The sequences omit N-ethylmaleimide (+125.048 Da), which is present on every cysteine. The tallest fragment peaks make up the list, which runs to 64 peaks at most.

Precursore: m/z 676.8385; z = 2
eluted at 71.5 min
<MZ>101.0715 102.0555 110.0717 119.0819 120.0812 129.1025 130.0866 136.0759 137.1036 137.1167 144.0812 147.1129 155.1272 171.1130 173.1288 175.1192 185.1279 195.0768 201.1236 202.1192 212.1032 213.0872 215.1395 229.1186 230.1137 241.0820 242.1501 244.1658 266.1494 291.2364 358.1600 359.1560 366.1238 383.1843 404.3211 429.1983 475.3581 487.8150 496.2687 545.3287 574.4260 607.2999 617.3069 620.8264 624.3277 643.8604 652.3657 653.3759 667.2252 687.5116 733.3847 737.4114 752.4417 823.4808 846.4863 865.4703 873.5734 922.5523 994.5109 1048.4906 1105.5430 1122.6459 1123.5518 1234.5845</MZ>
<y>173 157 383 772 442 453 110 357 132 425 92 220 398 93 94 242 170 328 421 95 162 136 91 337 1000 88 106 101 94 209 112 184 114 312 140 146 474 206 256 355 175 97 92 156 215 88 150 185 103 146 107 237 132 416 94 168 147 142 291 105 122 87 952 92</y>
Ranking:
  TQEEQLQLCK[Label:13C(6)15N(2)] - 99%
Elemental formula: C50[13C]6H93N13[15N]2O21S; Calculated monoisotopic mass: 1351.6533 Da; Error: +6.7 ppm; Explained intensity: 38%; Cleavages seen: 8 of 9; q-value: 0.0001; Source protein: Malic enzyme (Men-b, E1JIZ4); Position in protein: 88-97; Observed mass: 1351.662 Da; Stretches of unproven order: T1-Q2
Annotation: 101.0715 -> Imm-Q, 102.0555 -> Imm-E, 137.1167 -> y1-H2O, 155.1272 -> y1, 202.1192 -> a2, 212.1032 -> b2-H2O, 213.0872 -> b2-NH3, 230.1137 -> b2, 359.1560 -> b3, 383.1843 -> y2, 496.2687 -> y3, 607.2999 -> y4-NH3, 617.3069 -> y9-H2O^2+, 624.3277 -> y4, 737.4114 -> y5, 865.4703 -> y6, 994.5109 -> y7, 1105.5430 -> y8-H2O, 1123.5518 -> y8, 1234.5845 -> y9-NH3

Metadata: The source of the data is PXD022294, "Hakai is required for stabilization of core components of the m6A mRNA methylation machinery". The sample comes from Drosophila melanogaster. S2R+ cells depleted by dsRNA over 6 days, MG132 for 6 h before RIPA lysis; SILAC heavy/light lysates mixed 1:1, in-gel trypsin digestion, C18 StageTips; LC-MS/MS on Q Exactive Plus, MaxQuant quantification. Experimental condition: strain: S2R+; material: cells; silac mix: Hakai knockdown (heavy) vs lacZ control knockdown (light), forward. Proteins were digested with trypsin. Fragment spectra were generated by HCD and measured on Q Exactive Plus.